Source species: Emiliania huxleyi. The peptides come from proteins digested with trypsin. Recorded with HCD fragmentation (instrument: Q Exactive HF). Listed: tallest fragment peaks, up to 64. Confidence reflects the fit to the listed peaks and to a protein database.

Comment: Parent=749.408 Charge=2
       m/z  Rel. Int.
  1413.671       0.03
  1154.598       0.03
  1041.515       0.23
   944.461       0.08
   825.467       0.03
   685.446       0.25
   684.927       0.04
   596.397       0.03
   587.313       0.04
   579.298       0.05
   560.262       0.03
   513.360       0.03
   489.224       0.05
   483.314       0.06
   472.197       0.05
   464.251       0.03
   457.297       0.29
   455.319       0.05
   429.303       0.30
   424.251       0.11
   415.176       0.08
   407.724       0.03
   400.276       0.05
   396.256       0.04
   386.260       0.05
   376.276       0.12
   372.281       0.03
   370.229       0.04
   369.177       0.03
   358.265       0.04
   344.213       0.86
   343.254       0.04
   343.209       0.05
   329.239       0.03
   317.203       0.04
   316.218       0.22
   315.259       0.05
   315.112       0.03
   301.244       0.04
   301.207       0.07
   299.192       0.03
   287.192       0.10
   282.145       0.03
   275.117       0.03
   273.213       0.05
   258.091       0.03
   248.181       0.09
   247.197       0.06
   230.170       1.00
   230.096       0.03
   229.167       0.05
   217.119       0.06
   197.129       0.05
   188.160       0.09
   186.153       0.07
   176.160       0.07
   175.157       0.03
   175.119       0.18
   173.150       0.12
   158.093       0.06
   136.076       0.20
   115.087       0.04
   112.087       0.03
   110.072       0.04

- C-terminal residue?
  Residue: arginine (R).

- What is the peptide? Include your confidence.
  1) [+229.1629]-NLPPSSIAGPC[+57.0215]R: 99%

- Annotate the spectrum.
  112.087 → Imm-R-NH3
158.093 → y1-NH3
175.119 → y1
230.170 → whole tag
282.145 → internal-PPS
315.112 → internal-GPC[+57.0215]
316.218 → a1
344.213 → b1
369.177 → internal-PPSS
415.176 → y3-NH3
429.303 → a2
457.297 → b2
472.197 → y4-NH3
489.224 → y4
560.262 → y5
825.467 → b6
944.461 → y9
1041.515 → y10
1154.598 → y11

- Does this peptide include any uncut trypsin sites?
  There are none.

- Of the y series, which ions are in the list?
  y1, y4, y5, y9, y10 and y11.